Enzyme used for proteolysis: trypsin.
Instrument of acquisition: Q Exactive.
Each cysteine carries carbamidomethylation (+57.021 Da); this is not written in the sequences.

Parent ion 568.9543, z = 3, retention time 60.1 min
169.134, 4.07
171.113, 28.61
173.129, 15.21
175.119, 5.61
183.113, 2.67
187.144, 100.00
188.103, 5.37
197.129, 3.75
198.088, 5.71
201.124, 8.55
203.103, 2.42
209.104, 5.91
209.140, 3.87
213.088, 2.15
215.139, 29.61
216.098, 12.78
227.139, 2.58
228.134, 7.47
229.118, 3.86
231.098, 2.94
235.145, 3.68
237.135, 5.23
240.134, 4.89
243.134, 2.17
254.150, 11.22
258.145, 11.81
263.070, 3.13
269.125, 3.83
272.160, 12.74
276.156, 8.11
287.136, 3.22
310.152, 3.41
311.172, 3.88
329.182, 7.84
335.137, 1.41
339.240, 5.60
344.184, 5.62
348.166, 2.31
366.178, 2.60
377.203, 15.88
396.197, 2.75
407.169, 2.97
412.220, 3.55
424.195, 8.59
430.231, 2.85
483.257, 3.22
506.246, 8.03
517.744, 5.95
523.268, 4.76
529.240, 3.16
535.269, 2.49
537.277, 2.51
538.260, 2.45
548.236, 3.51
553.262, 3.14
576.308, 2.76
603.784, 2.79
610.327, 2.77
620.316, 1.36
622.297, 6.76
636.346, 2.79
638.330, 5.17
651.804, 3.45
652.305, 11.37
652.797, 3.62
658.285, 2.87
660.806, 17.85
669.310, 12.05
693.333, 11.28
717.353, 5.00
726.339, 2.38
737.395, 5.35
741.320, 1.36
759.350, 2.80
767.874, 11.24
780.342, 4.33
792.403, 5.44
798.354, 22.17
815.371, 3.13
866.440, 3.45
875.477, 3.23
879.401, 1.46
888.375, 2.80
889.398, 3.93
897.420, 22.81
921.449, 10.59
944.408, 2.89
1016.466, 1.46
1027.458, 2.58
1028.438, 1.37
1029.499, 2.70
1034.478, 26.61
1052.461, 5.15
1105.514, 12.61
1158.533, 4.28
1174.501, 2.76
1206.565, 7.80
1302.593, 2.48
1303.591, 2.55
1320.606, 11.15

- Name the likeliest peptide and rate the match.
  1. GITINATHVEYETEK [0.95]

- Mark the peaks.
  b2 171.113
y8 1034.478
y7 897.420
y6 798.354
y11^2 660.806
y3 377.203
b3 272.160
y5 669.310
y2-H2O 258.145
y13^2 767.874
b3-H2O 254.150
y11 1320.606
internal NATH 424.195
y2 276.156
y4 506.246
internal TIN 329.182
y10 1206.565
y8^2 517.744
y12^2 717.353
y6-H2O 780.342
internal TIN-H2O 311.172
internal NAT-H2O 269.125
y11-H2O^2 651.804
internal ATH 310.152
internal NAT 287.136
internal HVEY 529.240
y10^2 603.784
internal HVE 366.178
y11-NH3 1303.591
y11-H2O 1302.593
internal HVE-H2O 348.166
y8-H2O 1016.466

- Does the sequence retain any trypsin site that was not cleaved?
  No missed sites.

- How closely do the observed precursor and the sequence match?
  Against the calculated m/z of 568.9528, the error is +2.6 ppm.

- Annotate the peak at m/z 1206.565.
  m/z 1206.565 is y10: the last 10 residues (ATHVEYETEK), charge 1+.